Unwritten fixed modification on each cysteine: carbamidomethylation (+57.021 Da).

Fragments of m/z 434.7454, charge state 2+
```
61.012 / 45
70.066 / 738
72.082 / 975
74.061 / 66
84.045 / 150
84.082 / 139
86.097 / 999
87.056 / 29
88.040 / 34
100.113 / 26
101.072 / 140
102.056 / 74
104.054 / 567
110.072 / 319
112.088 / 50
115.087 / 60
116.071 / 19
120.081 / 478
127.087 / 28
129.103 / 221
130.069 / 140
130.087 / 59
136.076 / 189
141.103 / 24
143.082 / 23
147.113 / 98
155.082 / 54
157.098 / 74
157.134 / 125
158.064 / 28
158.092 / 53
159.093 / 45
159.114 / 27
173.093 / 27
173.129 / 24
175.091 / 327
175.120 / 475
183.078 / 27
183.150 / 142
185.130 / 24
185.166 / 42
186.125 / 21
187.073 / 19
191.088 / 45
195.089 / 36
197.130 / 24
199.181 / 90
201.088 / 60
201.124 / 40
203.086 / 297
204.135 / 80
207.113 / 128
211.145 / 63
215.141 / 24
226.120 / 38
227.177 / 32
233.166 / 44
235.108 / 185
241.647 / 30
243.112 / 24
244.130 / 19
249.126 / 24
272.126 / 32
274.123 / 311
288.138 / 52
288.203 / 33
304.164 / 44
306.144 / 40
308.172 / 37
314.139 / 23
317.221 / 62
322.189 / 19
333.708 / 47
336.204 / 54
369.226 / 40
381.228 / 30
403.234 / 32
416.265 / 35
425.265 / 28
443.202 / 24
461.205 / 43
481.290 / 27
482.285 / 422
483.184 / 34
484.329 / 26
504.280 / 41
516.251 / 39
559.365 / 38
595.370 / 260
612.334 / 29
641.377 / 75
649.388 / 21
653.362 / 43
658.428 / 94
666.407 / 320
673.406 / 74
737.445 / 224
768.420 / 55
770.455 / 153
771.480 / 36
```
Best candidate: MAAIGHLR (0.99)
Intensity explained: 44%
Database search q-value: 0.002
Protein match: DUF349 domain-containing protein (SRIMR7_34255, A0ABY3ZBG8)
Position in protein: 70-77
Termini: one end was not made by the enzyme
Peak annotations:
imm. L/I 86.097
imm. M 104.054
imm. H 110.072
imm. R-NH3 112.088
internal AA-CO 115.087
internal AA 143.082
internal AI-CO 157.134
y1-NH3 158.092
a2 175.091
y1 175.120
internal AI 185.130
internal GH 195.089
b2 203.086
y4++ 241.647
b3 274.123
y2 288.203
internal IGH 308.172
y6++ 333.708
y7++ 369.226
y3 425.265
y4 482.285
y5 595.370
y6 666.407
y7 737.445

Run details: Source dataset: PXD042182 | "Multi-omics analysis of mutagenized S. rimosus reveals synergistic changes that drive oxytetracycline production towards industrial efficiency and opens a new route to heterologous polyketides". The sample derives from Streptomyces rimosus subsp. rimosus. The peptides result from digestion with trypsin. These spectra were measured on Q Exactive HF. Fragments with a clear isotope pattern were recalculated as singly charged ions.